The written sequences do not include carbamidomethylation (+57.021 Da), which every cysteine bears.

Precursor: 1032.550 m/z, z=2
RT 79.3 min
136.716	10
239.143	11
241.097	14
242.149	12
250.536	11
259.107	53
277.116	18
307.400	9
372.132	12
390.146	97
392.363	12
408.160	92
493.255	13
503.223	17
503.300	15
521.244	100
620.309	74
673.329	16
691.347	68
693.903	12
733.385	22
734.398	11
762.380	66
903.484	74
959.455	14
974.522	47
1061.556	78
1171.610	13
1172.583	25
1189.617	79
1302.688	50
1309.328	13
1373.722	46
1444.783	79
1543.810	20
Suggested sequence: (ac)-FSMLVAAIQSAGLTETLNR (0.90)
PTMs: acetylation on the N-terminus
Calculated monoisotopic mass: 2063.0721 Da
Matched intensity: 89%
Protein: Transforming growth factor-beta-induced protein ig-h3 (TGFBI, Q15582)
Organism: Homo sapiens
Measured neutral mass: 2063.085 Da
Annotation: 521.24 -> b4, 390.15 -> b3-H2O, 408.16 -> b3, 1444.78 -> y14, 1189.62 -> y11, 1061.56 -> y10, 620.31 -> b5, 903.48 -> y8, 691.35 -> b6, 762.38 -> b7, 259.11 -> b2-H2O, 1302.69 -> y12, 974.52 -> y9, 1373.72 -> y13, 1172.58 -> y11-NH3, 733.39 -> y6, 1543.81 -> b15-H2O, 277.12 -> b2, 503.22 -> b4-H2O, 673.33 -> b6-H2O, 503.30 -> y4, 1171.61 -> y11-H2O, 242.15 -> internal-IQ

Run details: Source organism: Homo sapiens. Sample conditions: run type: fraction series; material: kidney cortex biopsy, pooled; fraction: gel slice 10. Digestion: trypsin. Mass spectrometer: Q Exactive HF.